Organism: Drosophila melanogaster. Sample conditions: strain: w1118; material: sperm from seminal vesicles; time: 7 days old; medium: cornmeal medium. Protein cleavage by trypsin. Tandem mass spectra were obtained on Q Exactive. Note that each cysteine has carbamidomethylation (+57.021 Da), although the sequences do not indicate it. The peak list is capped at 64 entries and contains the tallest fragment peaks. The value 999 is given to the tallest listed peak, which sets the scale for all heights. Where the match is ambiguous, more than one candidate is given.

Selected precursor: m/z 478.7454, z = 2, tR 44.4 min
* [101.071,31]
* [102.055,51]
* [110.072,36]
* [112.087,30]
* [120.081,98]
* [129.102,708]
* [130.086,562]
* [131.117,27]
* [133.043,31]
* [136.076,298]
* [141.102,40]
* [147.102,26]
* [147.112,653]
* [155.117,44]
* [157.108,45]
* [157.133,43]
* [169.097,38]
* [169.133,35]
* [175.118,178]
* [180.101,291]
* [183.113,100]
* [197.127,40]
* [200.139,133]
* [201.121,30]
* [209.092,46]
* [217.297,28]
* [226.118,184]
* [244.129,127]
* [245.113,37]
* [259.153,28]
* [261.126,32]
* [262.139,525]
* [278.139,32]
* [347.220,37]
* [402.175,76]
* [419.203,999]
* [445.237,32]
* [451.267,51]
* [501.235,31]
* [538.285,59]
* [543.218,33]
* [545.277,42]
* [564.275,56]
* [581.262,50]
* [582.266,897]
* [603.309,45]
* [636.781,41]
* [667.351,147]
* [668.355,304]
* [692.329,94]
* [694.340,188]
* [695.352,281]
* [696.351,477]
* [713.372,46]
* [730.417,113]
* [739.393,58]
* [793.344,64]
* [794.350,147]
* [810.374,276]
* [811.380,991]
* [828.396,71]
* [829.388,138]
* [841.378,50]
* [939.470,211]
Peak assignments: {"112.09": "immonium R-NH3", "120.08": "immonium F", "129.10": "y1-H2O", "130.09": "y1-NH3", "136.08": "immonium Y", "147.11": "y1", "244.13": "y2-H2O", "245.11": "y2-NH3", "262.14": "y2", "402.18": "b3-NH3", "419.20": "b3", "538.29": "y4", "582.27": "b4", "667.35": "a5", "695.35": "b5", "793.34": "b6-NH3", "810.37": "b6"}
Call: RFDYIDK
Confidence: 95%
Close rivals: none close
Modified residues: none; Explained intensity: 55%; Protein: Male fertility factor kl5 (kl-5, Q5LJN5); Location: 1615-1621; Taxon: Drosophila melanogaster; Observed mass: 955.476 Da; Order not fixed by the main ion series: R1-D3